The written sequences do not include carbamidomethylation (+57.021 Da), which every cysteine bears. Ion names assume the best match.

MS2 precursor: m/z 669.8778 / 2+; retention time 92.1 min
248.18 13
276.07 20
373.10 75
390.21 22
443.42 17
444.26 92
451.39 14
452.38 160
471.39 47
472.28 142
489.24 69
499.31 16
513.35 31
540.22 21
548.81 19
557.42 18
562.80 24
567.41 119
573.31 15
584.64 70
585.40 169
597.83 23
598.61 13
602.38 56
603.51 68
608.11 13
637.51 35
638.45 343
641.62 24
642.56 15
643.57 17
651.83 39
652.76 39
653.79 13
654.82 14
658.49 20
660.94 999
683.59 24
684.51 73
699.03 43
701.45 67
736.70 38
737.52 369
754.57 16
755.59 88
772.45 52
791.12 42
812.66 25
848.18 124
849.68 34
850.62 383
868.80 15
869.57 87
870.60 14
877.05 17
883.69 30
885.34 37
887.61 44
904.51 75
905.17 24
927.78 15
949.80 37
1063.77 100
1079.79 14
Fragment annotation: 660.94 is precursor-H2O++; 850.62 is y8; 737.52 is y7; 638.45 is y6; 585.40 is b5-NH3; 452.38 is y4; 472.28 is b4-NH3; 567.41 is y5; 1063.77 is y10; 755.59 is b7-NH3; 869.57 is b8-H2O; 373.10 is b3-NH3; 684.51 is b6-NH3; 489.24 is b4; 701.45 is b6; 602.38 is b5; 772.45 is b7; 471.39 is b4-H2O; 887.61 is b8; 949.80 is y9; 683.59 is b6-H2O; 390.21 is b3
Possible identities:
- QFNVLVADPISK(+8) [firm]
Mods: a heavy SILAC label on K12; Chemical formula: C55[13C]6H99N13[15N]2O18; Calculated monoisotopic mass: 1337.7435 Da; Share of listed intensity explained: 74%; Cleavages seen: 7 of 11; Protein match: D-3-phosphoglycerate dehydrogenase (serA, A0A0H3KDB7); Residues: 3-14; Measured neutral mass: 1337.741 Da; Order not shown by the fragments: Q1-F2, P9-K12

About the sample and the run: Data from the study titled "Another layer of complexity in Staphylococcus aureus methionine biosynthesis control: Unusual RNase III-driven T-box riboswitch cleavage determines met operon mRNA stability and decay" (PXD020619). The material is from Staphylococcus aureus subsp. aureus str. Newman. Proteins were proteolysed with trypsin. Fragmentation = CID. The fragment scans are low resolution (about ±0.5 m/z).